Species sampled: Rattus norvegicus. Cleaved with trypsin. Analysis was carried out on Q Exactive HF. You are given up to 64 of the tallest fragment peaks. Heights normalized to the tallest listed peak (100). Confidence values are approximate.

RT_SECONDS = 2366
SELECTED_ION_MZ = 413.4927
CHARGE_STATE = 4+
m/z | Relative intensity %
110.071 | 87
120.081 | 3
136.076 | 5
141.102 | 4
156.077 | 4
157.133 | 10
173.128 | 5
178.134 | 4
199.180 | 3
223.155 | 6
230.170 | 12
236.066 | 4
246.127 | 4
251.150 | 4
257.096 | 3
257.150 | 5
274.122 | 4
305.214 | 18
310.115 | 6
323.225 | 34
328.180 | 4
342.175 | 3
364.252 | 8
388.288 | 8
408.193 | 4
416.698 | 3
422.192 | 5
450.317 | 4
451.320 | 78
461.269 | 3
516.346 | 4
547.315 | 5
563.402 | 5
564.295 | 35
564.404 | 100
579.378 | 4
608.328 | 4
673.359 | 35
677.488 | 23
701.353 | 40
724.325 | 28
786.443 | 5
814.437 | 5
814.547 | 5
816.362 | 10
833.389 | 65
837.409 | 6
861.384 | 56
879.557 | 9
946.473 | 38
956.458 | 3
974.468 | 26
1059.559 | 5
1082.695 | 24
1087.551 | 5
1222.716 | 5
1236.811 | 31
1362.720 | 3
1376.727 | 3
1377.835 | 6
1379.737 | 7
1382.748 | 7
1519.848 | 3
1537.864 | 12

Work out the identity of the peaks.
mz,ion
451.320,y(1)+ +K(tmtpro)
564.404,y(2)+ +L
677.488,y(3)+ +I
814.547,y(4)+ +H
837.409,b(5)+
974.468,b(6)+ +H
1087.551,b(7)+ +I
608.328,y(8)-H2O++
956.458,b(6)-H2O+
946.473,a(6)+
1059.559,a(7)+
310.115,int. GDH
110.071,imm. H
305.214,cleaved tag

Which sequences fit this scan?
(tmtpro)-LC(cam)SGDHILK(tmtpro)
Conf.: 99%
Alternatives: -

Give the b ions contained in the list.
b5, b6 and b7.

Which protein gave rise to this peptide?
Multiple PDZ domain protein (Mpdz, O55164), residues 297 to 305.

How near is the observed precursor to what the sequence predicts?
The calculated m/z comes out at 413.4928, for an error of -0.2 ppm.